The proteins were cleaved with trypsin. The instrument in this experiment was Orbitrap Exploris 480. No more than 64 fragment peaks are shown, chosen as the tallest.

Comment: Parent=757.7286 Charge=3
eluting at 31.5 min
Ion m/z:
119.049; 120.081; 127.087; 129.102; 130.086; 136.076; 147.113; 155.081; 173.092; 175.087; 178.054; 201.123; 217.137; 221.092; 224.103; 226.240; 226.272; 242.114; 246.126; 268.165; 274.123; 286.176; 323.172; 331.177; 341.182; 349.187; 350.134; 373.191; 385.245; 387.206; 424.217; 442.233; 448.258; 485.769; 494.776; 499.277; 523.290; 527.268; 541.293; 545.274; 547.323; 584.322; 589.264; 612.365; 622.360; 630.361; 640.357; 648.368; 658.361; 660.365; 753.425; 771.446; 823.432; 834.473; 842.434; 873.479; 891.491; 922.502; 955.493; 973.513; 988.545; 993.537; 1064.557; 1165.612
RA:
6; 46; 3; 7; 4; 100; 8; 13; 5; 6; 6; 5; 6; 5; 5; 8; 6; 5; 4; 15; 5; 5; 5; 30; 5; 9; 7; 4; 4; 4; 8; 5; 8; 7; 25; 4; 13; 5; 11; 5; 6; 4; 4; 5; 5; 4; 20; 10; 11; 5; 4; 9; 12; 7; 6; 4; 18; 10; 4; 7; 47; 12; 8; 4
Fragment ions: 120.081: imm F, 129.102: y(1)-H2O, 130.086: y(1)-NH3, 136.076: imm Y, 147.113: y(1), 155.081: b(2)-H2O, 173.092: b(2), 201.123: internal-IS, 224.103: internal-PGS-H2O, 242.114: internal-PGS, 246.126: internal-C[+57.0215]L-CO, 268.165: b(3)-H2O, 274.123: internal-C[+57.0215]L, 286.176: b(3), 331.177: y(2)-H2O, 341.182: internal-PGSV, 349.187: y(2), 350.134: internal-SDF, 373.191: internal-LVC[+57.0215], 385.245: b(4), 387.206: internal-C[+57.0215]LI, 442.233: internal-PGSVT, 448.258: y(3), 485.769: y(9)-H2O++, 494.776: y(9)++, 527.268: b(5)-H2O, 545.274: b(5), 547.323: y(4), 630.361: y(5)-H2O, 648.368: y(5), 658.361: b(6), 753.425: b(7)-H2O, 771.446: b(7), 834.473: y(7), 873.479: y(8)-H2O, 891.491: y(8), 955.493: b(9)-H2O, 988.545: y(9)
Candidate: ATLVC[+57.0215]LISDFYPGSVTVVW[+15.9949]K 90%
Modifications: carbamidomethylation on C5 and oxidation on W19
Calculated monoisotopic mass: 2270.1657 Da
Mass error: -0.8 ppm
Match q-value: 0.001